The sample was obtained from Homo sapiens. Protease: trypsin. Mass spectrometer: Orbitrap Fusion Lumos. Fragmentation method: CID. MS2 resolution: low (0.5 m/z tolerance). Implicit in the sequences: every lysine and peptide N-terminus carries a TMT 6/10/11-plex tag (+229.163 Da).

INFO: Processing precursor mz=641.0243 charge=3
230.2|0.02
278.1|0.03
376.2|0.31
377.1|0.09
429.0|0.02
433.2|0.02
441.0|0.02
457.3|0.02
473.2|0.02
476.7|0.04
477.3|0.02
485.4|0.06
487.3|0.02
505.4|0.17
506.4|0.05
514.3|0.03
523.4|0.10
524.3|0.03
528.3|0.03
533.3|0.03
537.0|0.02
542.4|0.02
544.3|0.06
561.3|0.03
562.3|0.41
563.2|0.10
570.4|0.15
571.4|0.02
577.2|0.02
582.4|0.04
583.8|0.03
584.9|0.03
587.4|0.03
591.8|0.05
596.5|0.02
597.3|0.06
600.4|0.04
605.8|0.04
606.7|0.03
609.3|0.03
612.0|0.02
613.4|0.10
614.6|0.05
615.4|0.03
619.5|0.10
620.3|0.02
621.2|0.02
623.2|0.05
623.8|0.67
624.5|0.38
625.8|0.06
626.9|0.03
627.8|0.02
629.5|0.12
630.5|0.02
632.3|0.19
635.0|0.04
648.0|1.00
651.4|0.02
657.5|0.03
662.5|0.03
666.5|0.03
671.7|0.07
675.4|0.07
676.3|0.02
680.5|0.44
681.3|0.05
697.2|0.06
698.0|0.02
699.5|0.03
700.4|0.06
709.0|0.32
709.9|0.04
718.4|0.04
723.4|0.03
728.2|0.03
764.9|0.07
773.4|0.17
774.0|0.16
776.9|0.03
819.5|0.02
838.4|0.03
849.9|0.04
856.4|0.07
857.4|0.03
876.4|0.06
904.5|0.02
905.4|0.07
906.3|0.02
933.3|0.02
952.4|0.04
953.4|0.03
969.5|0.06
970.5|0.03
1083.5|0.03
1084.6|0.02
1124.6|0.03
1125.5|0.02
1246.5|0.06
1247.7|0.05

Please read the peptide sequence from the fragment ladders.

Neutral mass 1920.051 Da (precursor m/z 641.0243, 3+).

From the C-terminus, the y series, with water plus one proton (19.018) as its origin:
y1 376.2: +357.2 = K(+229.16)
y2 505.4: +129.2 = E
y3 562.3: +56.9 = G
y4 675.4: +113.1 = L/I
y6 952.4: +277.0 = a gap, perhaps N + Y
Remaining mass between the last y ion and MH+: 968.7 = a gap, not read here

b ions read from the N-terminal end; the starting point is a proton (1.007):
b(n) 514.3: +513.3 = a gap, perhaps F + H, or H + M(+15.99), or Q + R, after taking off the terminal +229.16
b(n) 613.4: +99.1 = V
b(n) 856.4: +243.0 = a gap, perhaps D + Q, or E + N, or G + W, or R + S
b(n) 969.5: +113.1 = L/I
b(n) 1083.5: +114.0 = N
b(n) 1246.5: +163.0 = maybe Y

That gives [gap 513.3]V[gap 243.0]LN[gap 163.0]LGEK; these steps do not settle the rest. Any L could be I.

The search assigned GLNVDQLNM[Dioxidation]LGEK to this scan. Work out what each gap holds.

513.3 = [TMT6plex]-GLN (calculated 513.311)
243.0 = DQ (calculated 243.086)
163.0 = M[Dioxidation] (calculated 163.030)
The whole peptide comes to 1920.039 Da, against 1920.051 measured.

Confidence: very likely
Peak assignments:
- 376.2: y1
- 505.4: y2
- 562.3: y3
- 675.4: y4
- 952.4: y6
- 597.3: y8++
- 514.3: b3
- 613.4: b4
- 856.4: b6
- 969.5: b7
- 1083.5: b8
- 1246.5: b9
- 623.8: b9++
- 680.5: b10++
- 709.0: b11++
- 773.4: b12++
- 487.3: y2-H2O
- 544.3: y3-H2O
- 377.1: y1 13C
- 506.4: y2 13C
- 563.2: y3 13C
- 676.3: y4 13C
- 857.4: b6 13C
- 953.4: y6 13C
- 970.5: b7 13C
- 1084.6: b8 13C
- 1247.7: b9 13C